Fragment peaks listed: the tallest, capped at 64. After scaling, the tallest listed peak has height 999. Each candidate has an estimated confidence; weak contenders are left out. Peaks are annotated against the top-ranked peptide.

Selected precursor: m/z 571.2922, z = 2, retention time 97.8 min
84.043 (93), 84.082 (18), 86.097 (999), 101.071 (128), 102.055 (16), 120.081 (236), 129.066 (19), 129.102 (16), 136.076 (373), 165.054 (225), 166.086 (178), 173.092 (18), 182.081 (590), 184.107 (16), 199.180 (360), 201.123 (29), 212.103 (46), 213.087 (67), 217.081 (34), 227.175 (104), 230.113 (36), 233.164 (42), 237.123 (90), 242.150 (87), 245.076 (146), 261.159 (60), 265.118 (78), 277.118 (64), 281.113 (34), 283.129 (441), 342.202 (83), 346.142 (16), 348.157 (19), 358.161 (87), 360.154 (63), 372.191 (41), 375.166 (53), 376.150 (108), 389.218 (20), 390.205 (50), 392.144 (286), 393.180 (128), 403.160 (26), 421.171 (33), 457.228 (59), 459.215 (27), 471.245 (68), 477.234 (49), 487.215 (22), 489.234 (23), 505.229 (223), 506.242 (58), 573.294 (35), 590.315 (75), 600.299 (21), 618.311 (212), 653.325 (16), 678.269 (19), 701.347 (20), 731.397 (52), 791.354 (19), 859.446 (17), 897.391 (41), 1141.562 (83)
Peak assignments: 182.081: y1 | 283.129: y2 | 227.175: b2 | 342.202: b3 | 471.245: b4 | 618.311: b5 | 731.397: b6 | 265.118: y2-H2O | 393.180: y3-H2O | 653.325: y5-H2O | 897.391: y7-H2O | 600.299: b5-H2O | 199.180: a2 | 590.315: a5 | 212.103: QT-H2O internal | 217.081: DE-CO internal | 230.113: QT internal | 233.164: FL-CO internal | 242.150: LQ internal | 245.076: DE internal | 261.159: FL internal | 277.118: EF internal | 358.161: LDE internal | 372.191: EFL-H2O internal | 389.218: FLQ internal | 390.205: EFL internal | 392.144: DEF internal | 505.229: LDEF internal | 84.043: imm E-H2O | 86.097: imm L/I | 101.071: imm Q | 102.055: imm E | 120.081: imm F | 136.076: imm Y
Peptide candidates: {"ILDEFLQTY": "firm"}
Modifications: none
Molecular formula: C54H80N10O17
Calculated monoisotopic mass: 1140.5703 Da
Error: -0.4 ppm
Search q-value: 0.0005
Protein: Sentrin-specific protease 3 (SENP3, Q9H4L4)
Location: 320-328
Taxon: Homo sapiens
Neutral mass: 1140.570 Da
Order not fixed by the main ion series: none

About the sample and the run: The biological material was derived from Homo sapiens. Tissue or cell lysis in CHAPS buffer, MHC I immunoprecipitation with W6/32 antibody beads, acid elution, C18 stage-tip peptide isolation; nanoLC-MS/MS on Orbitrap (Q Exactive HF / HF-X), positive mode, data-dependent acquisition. Recorded for this sample: extract: MHC class I immunoprecipitated peptides. Measurement was carried out with no protease digestion.